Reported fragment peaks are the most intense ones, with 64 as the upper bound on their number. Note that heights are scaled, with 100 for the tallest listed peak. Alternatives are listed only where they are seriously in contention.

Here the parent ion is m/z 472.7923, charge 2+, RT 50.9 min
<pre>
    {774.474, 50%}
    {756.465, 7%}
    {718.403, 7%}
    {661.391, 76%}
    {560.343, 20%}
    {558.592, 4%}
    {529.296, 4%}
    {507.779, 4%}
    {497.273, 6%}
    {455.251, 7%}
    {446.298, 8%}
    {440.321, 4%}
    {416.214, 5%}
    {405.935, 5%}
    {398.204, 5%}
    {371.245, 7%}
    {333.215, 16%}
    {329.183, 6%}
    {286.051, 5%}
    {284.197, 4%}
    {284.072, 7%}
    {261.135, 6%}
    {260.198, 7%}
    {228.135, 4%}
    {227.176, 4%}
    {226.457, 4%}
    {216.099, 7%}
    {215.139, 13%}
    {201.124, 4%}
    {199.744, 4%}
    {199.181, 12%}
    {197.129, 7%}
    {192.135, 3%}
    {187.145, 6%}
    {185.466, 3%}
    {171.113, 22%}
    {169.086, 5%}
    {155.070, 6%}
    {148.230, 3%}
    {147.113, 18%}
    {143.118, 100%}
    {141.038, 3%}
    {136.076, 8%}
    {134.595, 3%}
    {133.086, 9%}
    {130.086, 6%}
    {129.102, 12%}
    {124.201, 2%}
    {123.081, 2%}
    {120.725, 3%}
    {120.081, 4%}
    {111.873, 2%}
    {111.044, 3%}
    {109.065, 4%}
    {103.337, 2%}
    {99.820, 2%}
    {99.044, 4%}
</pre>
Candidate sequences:
1) GIITNLSVK, 0.99
Molecular formula: C42H77N11O13; Calculated monoisotopic mass: 943.5702 Da; Backbone bonds with an ion: 6 of 8; Protein: Myosin F, putative (PBANKA_1344100, A0A509AP76); Residues: 1872-1880; Order taken from the database: G1-I2, S7-V8
Fragment assignments: 147.113 y1 | 333.215 y3 | 446.298 y4 | 560.343 y5 | 661.391 y6 | 774.474 y7 | 171.113 b2 | 284.197 b3 | 129.102 y1-H2O | 130.086 y1-NH3 | 215.139 y4-NH3²⁺ | 756.465 y7-H2O | 143.118 a2 | 199.181 internal II-CO | 201.124 internal LS | 216.099 internal TN | 227.176 internal II | 228.135 internal NL | 329.183 internal ITN | 416.214 internal TNLS

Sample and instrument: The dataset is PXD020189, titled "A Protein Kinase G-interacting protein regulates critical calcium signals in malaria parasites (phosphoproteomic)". Biological source: Plasmodium berghei ANKA. Sample conditions: strain: ANKA. For digestion, trypsin was used. MS/MS acquired on Orbitrap Fusion Lumos.